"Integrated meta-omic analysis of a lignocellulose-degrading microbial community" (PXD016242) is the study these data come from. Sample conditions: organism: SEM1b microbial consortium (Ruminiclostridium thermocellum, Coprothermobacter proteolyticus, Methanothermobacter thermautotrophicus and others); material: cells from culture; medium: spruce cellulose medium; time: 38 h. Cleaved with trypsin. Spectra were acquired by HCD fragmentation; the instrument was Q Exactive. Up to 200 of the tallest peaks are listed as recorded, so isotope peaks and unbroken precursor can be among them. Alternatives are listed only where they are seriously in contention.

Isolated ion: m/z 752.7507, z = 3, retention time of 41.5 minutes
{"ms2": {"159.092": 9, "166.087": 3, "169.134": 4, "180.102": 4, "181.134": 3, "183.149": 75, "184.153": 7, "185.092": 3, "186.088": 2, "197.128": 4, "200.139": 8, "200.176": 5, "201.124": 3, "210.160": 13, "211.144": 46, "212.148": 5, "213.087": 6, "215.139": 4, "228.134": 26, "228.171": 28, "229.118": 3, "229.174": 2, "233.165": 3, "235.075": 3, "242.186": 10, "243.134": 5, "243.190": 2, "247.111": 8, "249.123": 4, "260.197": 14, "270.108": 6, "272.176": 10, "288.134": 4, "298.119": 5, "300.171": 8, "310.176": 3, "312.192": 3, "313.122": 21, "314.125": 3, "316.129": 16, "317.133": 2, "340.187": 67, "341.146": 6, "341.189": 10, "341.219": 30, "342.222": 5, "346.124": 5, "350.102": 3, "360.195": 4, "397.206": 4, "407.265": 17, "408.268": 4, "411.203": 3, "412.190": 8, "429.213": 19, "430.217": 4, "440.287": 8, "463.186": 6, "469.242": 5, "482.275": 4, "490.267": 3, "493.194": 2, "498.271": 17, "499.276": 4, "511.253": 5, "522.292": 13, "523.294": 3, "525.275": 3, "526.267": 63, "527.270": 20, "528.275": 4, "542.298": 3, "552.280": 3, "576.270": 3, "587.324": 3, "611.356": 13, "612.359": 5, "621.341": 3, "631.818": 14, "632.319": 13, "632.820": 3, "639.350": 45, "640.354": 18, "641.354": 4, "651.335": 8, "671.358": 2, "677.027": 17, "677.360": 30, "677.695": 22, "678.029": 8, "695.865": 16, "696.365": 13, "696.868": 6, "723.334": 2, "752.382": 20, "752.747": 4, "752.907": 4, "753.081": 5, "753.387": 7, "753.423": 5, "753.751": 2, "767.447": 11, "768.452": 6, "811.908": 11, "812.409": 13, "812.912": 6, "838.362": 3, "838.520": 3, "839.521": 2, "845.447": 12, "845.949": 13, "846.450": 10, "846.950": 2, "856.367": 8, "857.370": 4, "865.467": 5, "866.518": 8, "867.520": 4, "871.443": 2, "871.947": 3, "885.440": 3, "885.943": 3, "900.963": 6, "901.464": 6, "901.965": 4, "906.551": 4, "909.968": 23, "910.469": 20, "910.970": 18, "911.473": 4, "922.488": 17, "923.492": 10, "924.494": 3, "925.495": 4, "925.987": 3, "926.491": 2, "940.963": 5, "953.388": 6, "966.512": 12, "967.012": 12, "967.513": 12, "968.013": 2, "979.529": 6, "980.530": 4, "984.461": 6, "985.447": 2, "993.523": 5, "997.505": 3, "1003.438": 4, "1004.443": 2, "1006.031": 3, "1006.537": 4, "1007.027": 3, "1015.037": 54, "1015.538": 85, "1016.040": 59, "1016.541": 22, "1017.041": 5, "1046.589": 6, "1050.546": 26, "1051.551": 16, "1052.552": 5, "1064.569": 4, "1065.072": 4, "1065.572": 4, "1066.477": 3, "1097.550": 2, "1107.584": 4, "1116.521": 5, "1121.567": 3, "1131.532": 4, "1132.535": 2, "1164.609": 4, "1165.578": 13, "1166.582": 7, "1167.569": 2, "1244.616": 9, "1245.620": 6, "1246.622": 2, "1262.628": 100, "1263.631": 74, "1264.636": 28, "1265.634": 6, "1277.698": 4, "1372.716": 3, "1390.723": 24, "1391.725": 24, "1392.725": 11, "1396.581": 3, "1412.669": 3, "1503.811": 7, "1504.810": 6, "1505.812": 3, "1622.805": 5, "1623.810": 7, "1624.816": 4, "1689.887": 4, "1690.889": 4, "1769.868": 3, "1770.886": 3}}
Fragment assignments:
| m/z | ion |
|---|---|
| 260.197 | y2 |
| 407.265 | y3 |
| 522.292 | y4 |
| 651.335 | y5 |
| 865.467 | y7 |
| 922.488 | y8 |
| 993.523 | y9 |
| 1050.546 | y10 |
| 1165.578 | y11 |
| 1262.628 | y12 |
| 631.818 | y12²⁺ |
| 1390.723 | y13 |
| 695.865 | y13²⁺ |
| 1503.811 | y14 |
| 1689.887 | y15 |
| 845.447 | y15²⁺ |
| 909.968 | y16²⁺ |
| 966.512 | y17²⁺ |
| 1015.037 | y18²⁺ |
| 677.027 | y18³⁺ |
| 1064.569 | y19²⁺ |
| 228.171 | b2 |
| 866.518 | b7 |
| 925.495 | b17²⁺ |
| 242.186 | y2-H2O |
| 1244.616 | y12-H2O |
| 1372.716 | y13-H2O |
| 900.963 | y16-H2O²⁺ |
| 1006.031 | y18-H2O²⁺ |
| 210.160 | b2-H2O |
| 211.144 | b2-NH3 |
| 200.176 | a2 |
| 838.520 | a7 |
| 752.747 | precursor³⁺ |
| 186.088 | internal GAG |
| 270.108 | internal PDG |
| 340.187 | internal PLE |
| 341.146 | internal PDGA |
| 346.124 | internal TED |
| 411.203 | internal LEW-H2O |
| 429.213 | internal LEW |
| 493.194 | internal TEDF |
| 511.253 | internal PDGAGL |
| 526.267 | internal PLEW |
| 542.298 | internal LEWI |
| 639.350 | internal PLEWI |
| 767.447 | internal PLEWIK |
| 159.092 | W immonium |
| 212.148 | b2-NH3 M+1 |
| 229.174 | b2 M+1 |
| 243.190 | y2-H2O M+1 |
| 341.189 | internal PLE M+1 |
| 408.268 | y3 M+1 |
| 430.217 | internal LEW M+1 |
| 523.294 | y4 M+1 |
| 527.270 | internal PLEW M+1 |
| 528.275 | internal PLEW M+2 |
| 632.319 | y12²⁺ M+1 |
| 632.820 | y12²⁺ M+2 |
| 640.354 | internal PLEWI M+1 |
| 641.354 | internal PLEWI M+2 |
| 677.360 | y18³⁺ M+1 |
| 677.695 | y18³⁺ M+2 |
| 678.029 | y18³⁺ M+3 |
| 696.365 | y13²⁺ M+1 |
| 696.868 | y13²⁺ M+2 |
| 753.081 | precursor³⁺ M+1 |
| 768.452 | internal PLEWIK M+1 |
| 839.521 | a7 M+1 |
| 845.949 | y15²⁺ M+1 |
| 846.450 | y15²⁺ M+2 |
| 846.950 | y15²⁺ M+3 |
| 867.520 | b7 M+1 |
| 901.464 | y16-H2O²⁺ M+1 |
| 901.965 | y16-H2O²⁺ M+2 |
| 910.469 | y16²⁺ M+1 |
| 910.970 | y16²⁺ M+2 |
| 911.473 | y16²⁺ M+3 |
| 923.492 | y8 M+1 |
| 924.494 | y8 M+2 |
| 967.012 | y17²⁺ M+1 |
| 967.513 | y17²⁺ M+2 |
| 968.013 | y17²⁺ M+3 |
| 1006.537 | y18-H2O²⁺ M+1 |
| 1015.538 | y18²⁺ M+1 |
| 1016.040 | y18²⁺ M+2 |
| 1016.541 | y18²⁺ M+3 |
| 1051.551 | y10 M+1 |
| 1052.552 | y10 M+2 |
| 1065.072 | y19²⁺ M+1 |
| 1065.572 | y19²⁺ M+2 |
| 1166.582 | y11 M+1 |
| 1245.620 | y12-H2O M+1 |
| 1246.622 | y12-H2O M+2 |
| 1263.631 | y12 M+1 |
| 1264.636 | y12 M+2 |
| 1265.634 | y12 M+3 |
| 1391.725 | y13 M+1 |
| 1392.725 | y13 M+2 |
| 1504.810 | y14 M+1 |
| 1505.812 | y14 M+2 |
| 1690.889 | y15 M+1 |
Top candidate: KVPLEWIKPDGAGLTEDFIK
Certainty: near certain, 99%
Molecular formula: C106H166N24O30 | Calculated monoisotopic mass: 2255.2202 Da | Error: +4.5 ppm | Bonds covered: 17 of 19 | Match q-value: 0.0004 | Measured neutral mass: 2255.230 Da | Stretches of unproven order: L14-T15, I19-K20